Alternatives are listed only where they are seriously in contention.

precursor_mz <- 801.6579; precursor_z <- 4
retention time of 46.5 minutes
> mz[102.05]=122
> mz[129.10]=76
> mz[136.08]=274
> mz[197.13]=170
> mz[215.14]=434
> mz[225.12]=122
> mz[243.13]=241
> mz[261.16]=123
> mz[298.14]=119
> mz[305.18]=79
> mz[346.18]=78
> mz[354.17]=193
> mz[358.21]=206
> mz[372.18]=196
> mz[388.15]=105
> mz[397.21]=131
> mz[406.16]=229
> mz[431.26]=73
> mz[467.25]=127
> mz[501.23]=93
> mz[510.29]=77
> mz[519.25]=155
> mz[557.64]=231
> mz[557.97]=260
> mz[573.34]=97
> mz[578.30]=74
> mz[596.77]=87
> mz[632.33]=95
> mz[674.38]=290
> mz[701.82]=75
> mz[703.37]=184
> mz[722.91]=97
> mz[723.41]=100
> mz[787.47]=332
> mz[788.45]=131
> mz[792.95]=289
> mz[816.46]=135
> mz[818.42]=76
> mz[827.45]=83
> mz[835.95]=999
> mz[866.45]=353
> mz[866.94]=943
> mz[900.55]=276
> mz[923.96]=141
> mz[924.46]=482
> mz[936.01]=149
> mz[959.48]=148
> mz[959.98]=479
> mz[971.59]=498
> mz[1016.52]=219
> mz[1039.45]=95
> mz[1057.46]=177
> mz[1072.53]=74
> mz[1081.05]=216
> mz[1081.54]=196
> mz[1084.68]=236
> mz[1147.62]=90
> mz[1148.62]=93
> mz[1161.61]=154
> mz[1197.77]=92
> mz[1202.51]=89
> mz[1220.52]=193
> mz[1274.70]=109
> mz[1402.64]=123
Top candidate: EGDNLHYDLYISIPEAVLGTSKEIDAVGGK
Posterior probability: 90%
Mods: none
Formula: C142H223N35O49
Calculated mass: 3202.6034 Da
Error: -0.3 ppm
Backbone bonds with an ion: 9 of 29
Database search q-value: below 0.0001
Protein match: Chaperone protein DnaJ (dnaJ, F0RHQ9)
Protein positions: 262-291
Residues the ladder does not order: E1-L9, S12-I13, P14-E15, A16-V17, G19-D25, A26-V27, G28-K30
Fragment annotation: [(261.16, "y3"), (431.26, "y5"), (1161.61, "y12"), (1274.70, "y13"), (722.91, "y15++"), (835.95, "y17++"), (557.64, "y17+++"), (936.01, "y19++"), (1057.46, "b9"), (1220.52, "b10"), (129.10, "y1-H2O"), (1039.45, "b9-H2O"), (1202.51, "b10-H2O"), (1402.64, "b12-H2O"), (701.82, "b12-H2O++"), (102.05, "a1"), (298.14, "int(PEA)"), (397.21, "int(PEAV)"), (510.29, "int(PEAVL)"), (136.08, "imm. Y"), (557.97, "y17+++ isotope"), (723.41, "y15++ isotope")]
Looks chimeric with: EFELLALLTSKPNK [z=2] - y3 358.21, b3 406.16, b4 519.25, y5 573.34, b5 632.33, y6 674.38, b6 703.37, y7 787.47, y8 900.55, y9 971.59, y10 1084.68, y11 1197.77

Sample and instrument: The study's record names Cellulophaga lytica and Pseudosulfitobacter pseudonitzschiae. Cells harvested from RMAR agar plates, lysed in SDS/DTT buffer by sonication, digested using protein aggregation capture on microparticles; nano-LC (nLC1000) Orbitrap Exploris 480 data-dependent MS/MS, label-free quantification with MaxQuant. Protein digestion was performed with trypsin. Acquisition details: instrument Orbitrap Exploris 480, fragmentation HCD.